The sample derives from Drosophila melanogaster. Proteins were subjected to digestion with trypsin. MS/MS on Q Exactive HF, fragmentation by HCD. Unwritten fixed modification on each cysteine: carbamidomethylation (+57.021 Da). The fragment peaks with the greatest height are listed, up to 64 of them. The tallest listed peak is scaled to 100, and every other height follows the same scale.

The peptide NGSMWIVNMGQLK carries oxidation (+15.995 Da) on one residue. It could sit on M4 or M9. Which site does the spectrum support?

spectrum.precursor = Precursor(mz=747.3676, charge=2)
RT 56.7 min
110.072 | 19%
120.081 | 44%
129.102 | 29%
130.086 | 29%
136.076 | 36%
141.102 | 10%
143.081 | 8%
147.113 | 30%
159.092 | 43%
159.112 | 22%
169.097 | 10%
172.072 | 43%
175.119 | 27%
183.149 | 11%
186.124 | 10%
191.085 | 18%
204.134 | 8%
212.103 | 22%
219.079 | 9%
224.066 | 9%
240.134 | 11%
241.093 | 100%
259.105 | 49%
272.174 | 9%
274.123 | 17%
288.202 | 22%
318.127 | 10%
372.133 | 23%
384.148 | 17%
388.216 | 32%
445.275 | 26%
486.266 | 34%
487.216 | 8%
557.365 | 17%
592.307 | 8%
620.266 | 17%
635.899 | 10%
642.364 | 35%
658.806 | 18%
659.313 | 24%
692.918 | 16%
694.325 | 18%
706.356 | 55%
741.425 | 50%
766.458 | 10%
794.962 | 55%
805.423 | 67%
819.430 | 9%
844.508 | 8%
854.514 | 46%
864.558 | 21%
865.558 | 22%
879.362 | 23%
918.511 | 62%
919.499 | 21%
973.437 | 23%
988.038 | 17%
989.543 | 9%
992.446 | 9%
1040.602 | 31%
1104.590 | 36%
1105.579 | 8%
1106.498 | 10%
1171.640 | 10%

M9 fits y6 at 706.356, y7 at 805.423 and y8 at 918.511; the alternative, M4, fails to. The modification is on M9: NGSMWIVNM[+15.9949]GQLK.

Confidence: confident, 99%
Matched peaks: 147.113 (y1) | 445.275 (y4) | 592.307 (y5) | 706.356 (y6) | 805.423 (y7) | 918.511 (y8) | 1104.590 (y9) | 172.072 (b2) | 259.105 (b3) | 129.102 (y1-H2O) | 130.086 (y1-NH3) | 741.425 (y7-CH4SO) | 854.514 (y8-CH4SO) | 241.093 (b3-H2O) | 372.133 (b4-H2O) | 159.092 (imm W)